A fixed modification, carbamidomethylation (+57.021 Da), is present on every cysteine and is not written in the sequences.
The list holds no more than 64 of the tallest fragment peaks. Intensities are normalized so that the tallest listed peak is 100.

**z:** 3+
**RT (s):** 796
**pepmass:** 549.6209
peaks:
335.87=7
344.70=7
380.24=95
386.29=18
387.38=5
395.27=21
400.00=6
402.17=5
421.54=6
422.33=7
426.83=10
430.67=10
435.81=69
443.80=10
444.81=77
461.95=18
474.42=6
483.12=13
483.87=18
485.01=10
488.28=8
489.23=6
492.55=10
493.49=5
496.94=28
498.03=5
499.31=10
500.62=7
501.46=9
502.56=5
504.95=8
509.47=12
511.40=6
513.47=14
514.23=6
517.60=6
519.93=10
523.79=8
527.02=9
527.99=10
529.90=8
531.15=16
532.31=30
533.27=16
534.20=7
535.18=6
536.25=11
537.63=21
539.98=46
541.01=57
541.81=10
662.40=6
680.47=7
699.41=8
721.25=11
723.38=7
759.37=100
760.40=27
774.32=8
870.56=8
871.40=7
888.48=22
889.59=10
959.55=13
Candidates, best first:
1) VHNHTVTVPEGETVK, probability 0.99
Formula: C71H115N21O24
Intensity explained: 44%
Termini: one end was not made by the enzyme
Order taken from the database: H2-H4, E10-K15
Peak labels: 344.70 -> b6++; 380.24 -> y7++; 395.27 -> b7++; 435.81 -> b8-H2O++; 444.81 -> b8++; 488.28 -> b4; 529.90 -> y10++; 662.40 -> y6; 759.37 -> y7; 760.40 -> y7 iso1; 774.32 -> y14++; 888.48 -> b8; 889.59 -> b8 iso1; 959.55 -> y9

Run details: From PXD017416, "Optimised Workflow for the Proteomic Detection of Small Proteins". Taxonomy: Bacillus subtilis subsp. subtilis str. 168. Digestion protease: trypsin. Peptides were fragmented with CID. MS2 resolution: low (0.5 m/z tolerance).